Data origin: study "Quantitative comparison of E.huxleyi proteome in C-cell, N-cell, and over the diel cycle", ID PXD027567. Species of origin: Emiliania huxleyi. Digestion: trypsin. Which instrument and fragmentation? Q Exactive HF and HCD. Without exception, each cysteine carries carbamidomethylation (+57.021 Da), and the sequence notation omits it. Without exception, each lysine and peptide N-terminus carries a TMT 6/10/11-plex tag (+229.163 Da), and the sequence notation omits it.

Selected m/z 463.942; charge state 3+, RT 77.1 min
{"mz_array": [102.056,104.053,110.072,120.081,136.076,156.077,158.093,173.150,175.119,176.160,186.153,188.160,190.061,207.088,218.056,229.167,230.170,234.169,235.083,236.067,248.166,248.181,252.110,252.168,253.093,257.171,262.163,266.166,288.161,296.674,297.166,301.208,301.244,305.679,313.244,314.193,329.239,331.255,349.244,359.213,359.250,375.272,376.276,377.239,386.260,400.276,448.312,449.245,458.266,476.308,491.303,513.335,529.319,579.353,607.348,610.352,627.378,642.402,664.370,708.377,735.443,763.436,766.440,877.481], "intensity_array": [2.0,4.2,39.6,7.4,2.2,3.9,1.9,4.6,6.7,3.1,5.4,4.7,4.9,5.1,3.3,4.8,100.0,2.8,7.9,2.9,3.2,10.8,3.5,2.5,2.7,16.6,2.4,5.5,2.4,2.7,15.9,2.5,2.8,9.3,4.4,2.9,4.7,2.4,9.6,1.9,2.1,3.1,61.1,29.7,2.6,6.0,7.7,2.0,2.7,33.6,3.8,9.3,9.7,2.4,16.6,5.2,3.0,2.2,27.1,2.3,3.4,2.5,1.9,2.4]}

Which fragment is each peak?
y1 = 376.276 | y2 = 513.335 | y2++ = 257.171 | y3 = 627.378 | y3++ = 314.193 | b1 = 377.239 | b2 = 476.308 | b3 = 607.348 | b4 = 664.370 | b5 = 763.436 | b6 = 877.481 | y1-NH3 = 359.250 | y3-NH3 = 610.352 | y3-NH3++ = 305.679 | y5-NH3 = 766.440 | y6-NH3++ = 449.245 | a1 = 349.244 | a2 = 448.312 | a3 = 579.353 | a5 = 735.443 | precursor-NH3+++ = 458.266 | int. NH = 252.110 | imm. M = 104.053 | imm. H = 110.072 | imm. F = 120.081 | tag ion = 230.170

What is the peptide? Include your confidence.
- FVMGVNHK | 99%